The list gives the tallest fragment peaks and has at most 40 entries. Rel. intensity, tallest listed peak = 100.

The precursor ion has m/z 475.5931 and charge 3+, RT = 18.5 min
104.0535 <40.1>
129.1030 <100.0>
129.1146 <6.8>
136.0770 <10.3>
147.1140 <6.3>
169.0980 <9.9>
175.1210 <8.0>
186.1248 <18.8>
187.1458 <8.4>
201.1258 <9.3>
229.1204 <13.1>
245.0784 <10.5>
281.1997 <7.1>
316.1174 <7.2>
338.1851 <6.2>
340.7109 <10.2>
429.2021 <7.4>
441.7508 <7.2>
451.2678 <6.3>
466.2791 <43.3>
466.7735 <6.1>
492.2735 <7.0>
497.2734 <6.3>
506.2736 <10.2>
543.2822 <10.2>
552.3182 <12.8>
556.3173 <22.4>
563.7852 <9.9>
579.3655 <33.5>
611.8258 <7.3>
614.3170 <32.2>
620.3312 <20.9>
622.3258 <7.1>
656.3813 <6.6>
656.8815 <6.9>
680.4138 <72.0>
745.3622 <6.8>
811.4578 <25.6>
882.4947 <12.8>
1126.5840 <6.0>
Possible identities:
  GKLDEAMTLYRK (prob. 0.99)
PTMs: none
Calculated monoisotopic mass: 1423.7493 Da
Precursor mass error: +5.7 ppm
Backbone bonds with an ion: 9 of 11
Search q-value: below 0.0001
Source protein: Uncharacterized protein (C3Y92_19355, A0A4P6I5D8)
Location: 55-66
Observed mass: 1423.757 Da
Residues whose order the peaks leave open: G1-K2, Y10-R11
Identified fragments:
- 129.1030: y1-18
- 680.4138: y5
- 466.2791: y3
- 104.0535: immonium M
- 579.3655: y4
- 614.3170: b6
- 811.4578: y6
- 620.3312: y10^2
- 186.1248: b2
- 229.1204: int. LD
- 882.4947: y7
- 245.0784: int. DE
- 136.0770: immonium Y
- 543.2822: b5
- 340.7109: y5^2
- 506.2736: y8^2
- 563.7852: y9^2
- 169.0980: b2-17
- 201.1258: int. LD-28
- 429.2021: int. LDEA
- 441.7508: y7^2
- 316.1174: int. DEA
- 281.1997: b3-18
- 745.3622: b7
- 129.1146: immonium R
- 147.1140: y1

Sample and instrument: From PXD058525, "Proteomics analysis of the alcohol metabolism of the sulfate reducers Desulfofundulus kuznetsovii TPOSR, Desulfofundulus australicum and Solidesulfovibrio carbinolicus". enzyme=trypsin. Instrument: Orbitrap Exploris 480; fragmentation: HCD.